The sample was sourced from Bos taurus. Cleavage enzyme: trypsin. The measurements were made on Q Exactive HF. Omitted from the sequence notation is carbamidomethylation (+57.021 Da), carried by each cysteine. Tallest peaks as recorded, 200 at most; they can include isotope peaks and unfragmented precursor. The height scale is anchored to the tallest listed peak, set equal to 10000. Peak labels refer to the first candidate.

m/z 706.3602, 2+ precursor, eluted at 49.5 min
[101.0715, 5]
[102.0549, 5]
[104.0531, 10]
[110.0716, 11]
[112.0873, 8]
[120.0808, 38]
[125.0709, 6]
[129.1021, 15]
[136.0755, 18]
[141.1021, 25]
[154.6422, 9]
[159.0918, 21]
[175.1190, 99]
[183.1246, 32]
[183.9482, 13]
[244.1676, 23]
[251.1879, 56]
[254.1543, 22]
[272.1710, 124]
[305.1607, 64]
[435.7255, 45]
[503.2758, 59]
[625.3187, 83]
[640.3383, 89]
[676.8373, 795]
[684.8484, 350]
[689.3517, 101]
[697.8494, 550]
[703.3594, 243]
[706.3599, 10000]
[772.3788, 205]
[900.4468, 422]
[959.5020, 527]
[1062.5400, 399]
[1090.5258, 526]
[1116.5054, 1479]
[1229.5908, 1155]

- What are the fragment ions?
  175.12 (y1); 625.32 (y5); 772.38 (y6); 900.45 (y7); 1116.51 (y9); 1229.59 (y10); 183.12 (b1); 640.34 (b5); 959.50 (b8); 1090.53 (b9); 305.16 (y2-NH3); 435.73 (b7-H2O++); 1062.54 (a9); 697.85 (p-NH3++); 706.36 (p++); 101.07 (immonium Q); 102.05 (immonium E); 104.05 (immonium M); 112.09 (immonium R-NH3); 120.08 (immonium F)

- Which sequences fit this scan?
  1. (+26)-RISEQFTAMFR	90%

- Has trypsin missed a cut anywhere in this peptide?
  Missed cleavage count: 1; located after R1.

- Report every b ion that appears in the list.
  b1, b5, b8 and b9.

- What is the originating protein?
  Tubulin beta-4A chain (TUBB4A, Q3ZBU7), residues 380 to 390 (other genes whose proteins hold it: 5).

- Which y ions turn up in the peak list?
  y1, y5, y6, y7, y9 and y10.